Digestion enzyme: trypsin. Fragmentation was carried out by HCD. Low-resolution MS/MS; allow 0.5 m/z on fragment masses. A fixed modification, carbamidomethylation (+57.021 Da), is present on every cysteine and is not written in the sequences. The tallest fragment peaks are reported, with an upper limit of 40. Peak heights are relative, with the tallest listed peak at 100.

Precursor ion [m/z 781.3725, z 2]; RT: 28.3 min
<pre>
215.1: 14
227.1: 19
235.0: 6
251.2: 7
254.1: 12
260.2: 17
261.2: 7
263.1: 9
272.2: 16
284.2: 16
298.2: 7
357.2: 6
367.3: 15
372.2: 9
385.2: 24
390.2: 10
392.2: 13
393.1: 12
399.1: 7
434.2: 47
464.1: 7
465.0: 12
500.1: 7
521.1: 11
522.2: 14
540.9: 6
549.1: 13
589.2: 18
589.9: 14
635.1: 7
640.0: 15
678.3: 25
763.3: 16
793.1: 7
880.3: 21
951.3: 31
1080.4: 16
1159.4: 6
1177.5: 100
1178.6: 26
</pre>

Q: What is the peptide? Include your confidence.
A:
  LGITPEASDEDGTTR 99%

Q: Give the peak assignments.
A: 284.2 is b3, 357.2 is a4, 367.3 is b4-H2O, 385.2 is b4, 434.2 is y4, 540.9 is y10 2+, 589.2 is y11 2+, 640.0 is y12 2+, 678.3 is y6, 880.3 is y8, 951.3 is y9, 1080.4 is y10, 1159.4 is y11-H2O, 1177.5 is y11, 1178.6 is y11 isotope

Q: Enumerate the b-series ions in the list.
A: b3 and b4.

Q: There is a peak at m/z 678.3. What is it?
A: Identity of m/z 678.3: y6 - the last 6 residues (EDGTTR), charge 1+.

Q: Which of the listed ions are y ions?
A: y4, y6, y8, y9, y10, y11 and y12.